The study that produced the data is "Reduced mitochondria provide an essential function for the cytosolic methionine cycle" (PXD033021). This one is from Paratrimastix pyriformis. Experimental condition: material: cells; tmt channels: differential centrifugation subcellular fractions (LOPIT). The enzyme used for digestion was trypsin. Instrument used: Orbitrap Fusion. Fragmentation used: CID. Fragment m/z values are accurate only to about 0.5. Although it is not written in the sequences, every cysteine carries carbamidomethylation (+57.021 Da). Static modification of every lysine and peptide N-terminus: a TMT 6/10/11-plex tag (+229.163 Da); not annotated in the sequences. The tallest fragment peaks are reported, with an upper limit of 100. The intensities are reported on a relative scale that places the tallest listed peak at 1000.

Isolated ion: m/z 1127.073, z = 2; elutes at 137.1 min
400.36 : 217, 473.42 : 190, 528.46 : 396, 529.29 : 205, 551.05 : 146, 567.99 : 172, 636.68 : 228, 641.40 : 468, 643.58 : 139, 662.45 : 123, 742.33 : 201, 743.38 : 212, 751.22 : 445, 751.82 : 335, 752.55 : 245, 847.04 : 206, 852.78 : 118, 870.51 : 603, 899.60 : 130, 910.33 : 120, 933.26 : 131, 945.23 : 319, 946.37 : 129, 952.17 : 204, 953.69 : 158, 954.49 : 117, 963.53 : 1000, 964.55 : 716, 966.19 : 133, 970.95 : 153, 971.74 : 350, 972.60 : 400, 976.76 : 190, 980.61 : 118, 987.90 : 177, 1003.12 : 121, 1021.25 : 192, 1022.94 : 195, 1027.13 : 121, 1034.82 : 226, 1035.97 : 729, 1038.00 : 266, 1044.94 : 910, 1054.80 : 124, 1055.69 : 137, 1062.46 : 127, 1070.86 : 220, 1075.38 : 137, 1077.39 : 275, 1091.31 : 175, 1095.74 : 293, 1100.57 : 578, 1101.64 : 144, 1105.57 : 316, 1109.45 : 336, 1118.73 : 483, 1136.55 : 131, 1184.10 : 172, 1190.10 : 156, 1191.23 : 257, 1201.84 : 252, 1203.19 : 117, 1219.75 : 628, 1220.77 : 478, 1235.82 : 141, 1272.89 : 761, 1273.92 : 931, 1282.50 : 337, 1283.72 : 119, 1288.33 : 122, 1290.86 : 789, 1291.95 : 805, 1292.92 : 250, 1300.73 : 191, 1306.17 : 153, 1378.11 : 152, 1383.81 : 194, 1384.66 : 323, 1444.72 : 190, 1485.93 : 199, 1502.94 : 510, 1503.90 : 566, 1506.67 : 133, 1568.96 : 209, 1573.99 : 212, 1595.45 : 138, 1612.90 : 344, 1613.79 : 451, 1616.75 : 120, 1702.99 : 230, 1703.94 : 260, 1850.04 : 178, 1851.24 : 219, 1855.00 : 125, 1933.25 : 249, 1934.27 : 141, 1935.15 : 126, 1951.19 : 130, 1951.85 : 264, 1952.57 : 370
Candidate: AVQITQTFTAPDAEFTHF
Confidence in the match: secure
Other contenders: n/a
Molecular formula: C101[13C]4H154N23[15N]O31
Explained intensity: 43%
From protein: phosphoglycerate mutase (2,3-diphosphoglycerate-independent) (iPGM, A0SNX3)
Residues: 303-320
Organism: Paratrimastix pyriformis
Precursor neutral mass: 2252.131 Da
Peptide ends: one end was not made by the enzyme
Stretches of unproven order: A1-V2, F8-T9, P11-D12, H17-F18
Fragment matches: 751.22: y6 | 963.53: y8 | 1282.50: y11 | 1383.81: y12 | 1612.90: y14 | 400.36: b2 | 528.46: b3 | 641.40: b4 | 742.33: b5 | 870.51: b6 | 971.74: b7 | 1219.75: b9 | 1290.86: b10 | 1502.94: b12 | 1573.99: b13 | 1702.99: b14 | 1850.04: b15 | 1951.19: b16 | 662.45: y5-18 | 953.69: b7-18 | 1100.57: b8-18 | 1201.84: b9-18 | 1272.89: b10-18 | 1485.93: b12-17 | 964.55: y8 isotope | 1220.77: b9 isotope | 1291.95: b10 isotope | 1503.90: b12 isotope | 1703.94: b14 isotope